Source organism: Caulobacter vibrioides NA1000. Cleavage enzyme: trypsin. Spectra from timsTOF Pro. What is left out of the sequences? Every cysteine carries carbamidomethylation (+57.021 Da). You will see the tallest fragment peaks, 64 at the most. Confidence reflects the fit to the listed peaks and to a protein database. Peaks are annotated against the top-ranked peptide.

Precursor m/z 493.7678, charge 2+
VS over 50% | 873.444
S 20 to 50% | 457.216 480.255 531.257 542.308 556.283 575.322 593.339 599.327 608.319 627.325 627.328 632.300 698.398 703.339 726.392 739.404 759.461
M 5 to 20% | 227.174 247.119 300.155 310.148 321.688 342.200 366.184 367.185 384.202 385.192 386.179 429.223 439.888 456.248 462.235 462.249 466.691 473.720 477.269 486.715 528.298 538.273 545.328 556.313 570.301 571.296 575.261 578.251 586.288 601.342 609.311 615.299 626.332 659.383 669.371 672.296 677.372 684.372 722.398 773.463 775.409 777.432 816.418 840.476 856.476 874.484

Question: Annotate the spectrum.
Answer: 873.444: y8+ | 703.339: y6+ | 593.339: b6+ | 457.216: internal ATHF | 632.300: y5+ | 575.322: b6-H2O+ | 531.257: y4+ | 816.418: y7+ | 384.202: internal HFV | 310.148: internal ATH | 386.179: internal THF | 722.398: b7-H2O+

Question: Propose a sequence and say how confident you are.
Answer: LGIATHFVE (prob. 99%)

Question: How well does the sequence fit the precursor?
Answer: Theoretical m/z 493.7689; mass error -2.3 ppm.

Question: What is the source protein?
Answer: 3-hydroxyisobutyryl-CoA hydrolase (CCNA_01414, A0A0H3C7V7), residues 179 to 187.